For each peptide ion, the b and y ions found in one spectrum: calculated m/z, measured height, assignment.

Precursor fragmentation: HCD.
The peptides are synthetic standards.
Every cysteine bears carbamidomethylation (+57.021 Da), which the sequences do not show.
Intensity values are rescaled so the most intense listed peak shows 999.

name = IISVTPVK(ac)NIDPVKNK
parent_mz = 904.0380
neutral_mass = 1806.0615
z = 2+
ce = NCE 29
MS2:
[1293.7526,999] = y11; [585.3719,929] = y5; [647.3799,500] = y11^2+; [227.1754,430] = b2; [1394.8002,360] = y12; [314.2074,340] = b3; [697.9037,270] = y12^2+; [790.9540,250] = y14^2+; [700.3988,220] = y6; [261.1557,190] = y2;
[514.3235,180] = b5; [847.4960,180] = y15^2+; [927.5258,170] = y8; [1097.6313,150] = y9; [389.2507,130] = y3; [1580.9006,130] = y14; [413.2758,80] = b4; [147.1128,50] = y1; [1196.6997,40] = y10; [813.4828,30] = y7;
[1493.8687,30] = y13
$$$$

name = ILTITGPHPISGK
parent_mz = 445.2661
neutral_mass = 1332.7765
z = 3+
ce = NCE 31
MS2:
[893.4839,999] = y9; [501.3031,729] = y5; [447.2456,699] = y9^2+; [792.4363,370] = y8; [227.1754,290] = b2; [291.1663,280] = y3; [554.3115,230] = y11^2+; [735.4148,210] = y7; [396.7218,170] = y8^2+; [503.7876,160] = y10^2+;
[204.1343,110] = y2; [368.2110,110] = y7^2+; [147.1128,100] = y1; [638.3621,100] = y6; [1006.5680,90] = y10; [404.2504,60] = y4; [319.6847,50] = y6^2+; [251.1552,40] = y5^2+; [328.2231,40] = b3; [610.8535,40] = y12^2+;
[930.5407,20] = b9; [1107.6157,20] = y11
$$$$

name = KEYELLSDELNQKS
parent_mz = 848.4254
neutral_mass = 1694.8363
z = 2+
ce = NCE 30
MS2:
[920.4319,999] = y8; [776.4189,909] = b6; [234.1448,731] = y2; [663.3348,731] = b5; [1033.5160,713] = y9; [1438.7061,517] = y12; [1107.5204,482] = b9; [1146.6001,464] = y10; [1220.6045,446] = b10; [476.2463,392] = y4;
[978.4778,392] = b8; [550.2507,357] = b4; [718.3730,357] = y6; [1462.7061,357] = b12; [258.1448,339] = b2; [421.2082,339] = b3; [1334.6475,339] = b11; [833.4000,321] = y7; [589.3304,250] = y5; [1275.6427,232] = y11;
[362.2034,214] = y3; [863.4509,196] = b7; [1567.7487,143] = y13; [731.8566,107] = b12^2+; [638.3250,71] = y11^2+
$$$$

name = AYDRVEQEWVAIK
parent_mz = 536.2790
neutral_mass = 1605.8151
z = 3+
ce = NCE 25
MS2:
[686.8646,999] = y11^2+; [768.3963,410] = y12^2+; [616.3817,170] = y5; [745.4243,150] = y6; [734.3468,120] = b6; [235.1077,100] = b2; [430.3024,100] = y4; [331.2340,80] = y3; [873.4828,80] = y7; [991.4479,80] = b8;
[862.4053,70] = b7; [431.7063,60] = b7^2+; [147.1128,50] = y1; [367.6770,50] = b6^2+; [605.3042,50] = b5; [629.3511,50] = y10^2+; [496.2276,40] = b8^2+; [260.1969,30] = y2; [437.2451,30] = y7^2+; [589.2673,30] = b9^2+;
[308.6945,20] = y5^2+; [506.2358,20] = b4; [638.8015,20] = b10^2+; [1002.5255,20] = y8; [1177.5272,20] = b9
$$$$

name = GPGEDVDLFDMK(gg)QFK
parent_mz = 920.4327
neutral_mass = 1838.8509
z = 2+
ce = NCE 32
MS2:
[1285.6245,999] = y9; [1057.5135,809] = y7; [910.4451,589] = y6; [795.4182,559] = y5; [1170.5975,529] = y8; [664.3777,430] = y4; [155.0815,400] = b2; [456.1725,390] = b5; [341.1456,370] = b4; [1384.6930,350] = y10;
[212.1030,330] = b3; [1499.7198,330] = y11; [294.1812,240] = y2; [422.2398,240] = y3; [555.2409,160] = b6; [670.2679,160] = b7; [1685.7839,150] = y13; [891.9220,140] = y14^2+; [147.1128,100] = y1; [783.3519,80] = b8;
[1045.4473,60] = b10; [930.4203,40] = b9; [1418.6256,40] = b12; [1628.7625,40] = y12
$$$$

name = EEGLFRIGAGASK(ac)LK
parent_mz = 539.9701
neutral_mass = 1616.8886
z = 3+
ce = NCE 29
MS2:
[595.3562,999] = y11^2+; [680.4090,749] = y13^2+; [521.8220,220] = y10^2+; [645.3930,170] = y6; [517.3344,120] = y4; [773.4516,100] = y8; [651.8983,80] = y12^2+; [744.9303,80] = y14^2+; [716.4301,60] = y7; [588.3715,40] = y5;
[147.1128,30] = y1; [259.0925,30] = b2; [260.1969,30] = y2; [886.5356,30] = y9; [430.3024,20] = y3; [294.6894,10] = y5^2+; [316.1139,10] = b3
$$$$

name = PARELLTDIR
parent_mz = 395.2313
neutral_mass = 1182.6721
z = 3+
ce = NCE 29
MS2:
[288.2030,999] = y2; [567.3250,360] = b5; [504.2776,310] = y4; [543.8170,240] = y9^2+; [284.1661,180] = b5^2+; [403.2299,150] = y3; [175.1190,110] = y1; [680.4090,110] = b6; [454.2408,100] = b4; [227.6241,90] = b4^2+;
[617.3617,90] = y5; [448.7455,50] = b8^2+; [505.2875,40] = b9^2+; [340.7081,30] = b6^2+; [508.2984,30] = y8^2+; [252.6425,20] = y4^2+; [325.1983,20] = b3
$$$$

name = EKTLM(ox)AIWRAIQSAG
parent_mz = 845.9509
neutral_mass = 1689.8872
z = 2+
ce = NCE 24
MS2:
[808.4349,999] = b14^2+; [729.4003,726] = b12^2+; [772.9163,454] = b13^2+; [362.1670,272] = y4; [888.4686,272] = y8; [1329.7347,272] = b11; [1433.7570,272] = y13; [665.3710,182] = b11^2+; [702.3893,182] = y7; [1001.5527,182] = y9;
[1072.5898,182] = y10; [781.4296,91] = y14^2+; [1219.6252,91] = y11
$$$$

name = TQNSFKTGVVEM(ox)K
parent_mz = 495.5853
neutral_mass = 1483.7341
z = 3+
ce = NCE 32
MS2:
[230.1135,999] = b2; [628.3212,839] = y11^2+; [294.1482,689] = y2; [779.3968,679] = y7; [522.2592,629] = y4; [678.3491,529] = y6; [423.1908,340] = y3; [147.1128,280] = y1; [571.2997,280] = y10^2+; [212.0990,220] = y3^2+;
[907.4918,210] = y8; [454.2495,200] = y8^2+; [527.7837,170] = y9^2+; [621.3276,160] = y5; [261.6332,90] = y4^2+; [692.3505,80] = y12^2+; [431.1885,70] = b4; [864.4210,70] = b8; [963.4894,70] = b9; [1054.5602,70] = y9;
[344.1565,60] = b3; [390.2020,40] = y7^2+; [311.1674,30] = y5^2+; [404.2034,20] = b7^2+; [432.7141,20] = b8^2+; [482.2484,20] = b9^2+; [807.3995,20] = b7; [1141.5922,20] = y10
$$$$

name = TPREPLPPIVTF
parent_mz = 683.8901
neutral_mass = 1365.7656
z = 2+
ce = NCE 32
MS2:
[694.3882,999] = b6; [444.7505,869] = b8^2+; [267.1339,629] = y2; [1001.5778,599] = b9; [396.2242,500] = b7^2+; [501.2926,410] = b9^2+; [1100.6462,350] = b10; [673.3920,280] = y6; [550.8268,240] = b10^2+; [166.0863,230] = y1;
[791.4410,100] = b7; [601.3506,90] = b11^2+; [484.2514,50] = b4; [347.6978,40] = b6^2+; [366.2024,40] = y3; [576.3392,30] = y5; [355.2088,20] = b3; [581.3042,20] = b5; [199.1077,10] = b2; [1201.6940,10] = b11
$$$$